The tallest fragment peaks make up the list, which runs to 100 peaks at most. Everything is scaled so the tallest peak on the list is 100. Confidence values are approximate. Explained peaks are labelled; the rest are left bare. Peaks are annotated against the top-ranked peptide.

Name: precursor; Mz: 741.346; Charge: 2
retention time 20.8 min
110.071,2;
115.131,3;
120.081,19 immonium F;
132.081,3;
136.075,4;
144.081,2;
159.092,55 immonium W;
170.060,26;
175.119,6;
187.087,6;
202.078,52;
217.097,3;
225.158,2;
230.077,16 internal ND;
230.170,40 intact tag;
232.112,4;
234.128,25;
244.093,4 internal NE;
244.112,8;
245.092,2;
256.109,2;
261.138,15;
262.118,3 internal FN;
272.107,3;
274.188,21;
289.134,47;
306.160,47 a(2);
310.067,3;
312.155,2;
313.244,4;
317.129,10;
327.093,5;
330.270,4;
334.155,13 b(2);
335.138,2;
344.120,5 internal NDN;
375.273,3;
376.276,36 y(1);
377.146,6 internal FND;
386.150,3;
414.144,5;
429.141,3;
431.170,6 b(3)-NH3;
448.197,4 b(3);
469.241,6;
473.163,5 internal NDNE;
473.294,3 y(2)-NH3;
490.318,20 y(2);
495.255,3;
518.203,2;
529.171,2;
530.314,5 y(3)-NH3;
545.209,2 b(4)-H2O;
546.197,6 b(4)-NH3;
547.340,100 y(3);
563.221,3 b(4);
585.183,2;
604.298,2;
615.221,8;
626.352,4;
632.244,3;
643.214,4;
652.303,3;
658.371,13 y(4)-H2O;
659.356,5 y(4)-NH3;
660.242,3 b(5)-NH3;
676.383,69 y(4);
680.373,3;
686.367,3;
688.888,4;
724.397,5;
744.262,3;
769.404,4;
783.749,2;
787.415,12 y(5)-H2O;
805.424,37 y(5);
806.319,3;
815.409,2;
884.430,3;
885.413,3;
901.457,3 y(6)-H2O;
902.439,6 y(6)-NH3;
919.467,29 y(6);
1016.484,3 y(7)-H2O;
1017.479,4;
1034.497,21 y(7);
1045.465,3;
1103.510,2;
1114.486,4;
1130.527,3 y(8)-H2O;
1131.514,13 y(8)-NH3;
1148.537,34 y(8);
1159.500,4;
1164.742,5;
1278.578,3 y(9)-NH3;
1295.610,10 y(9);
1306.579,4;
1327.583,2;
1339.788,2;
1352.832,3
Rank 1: WFNDNEEGNK[TMT6plex]
Match confidence: confident
Mods: a TMT 6/10/11-plex tag on K10
Share of listed intensity explained: 63%
Backbone bonds with an ion: 9 of 9
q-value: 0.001
Precursor neutral mass: 1480.677 Da

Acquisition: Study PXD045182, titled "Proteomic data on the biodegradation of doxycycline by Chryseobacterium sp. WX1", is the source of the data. The sample derives from Chryseobacterium sp. P567. Sample conditions: strain: WX1; material: cells; time: 24 h; medium: doxycycline degradation medium. For digestion, trypsin was used. Instrument: Orbitrap Exploris 480; fragmentation: HCD.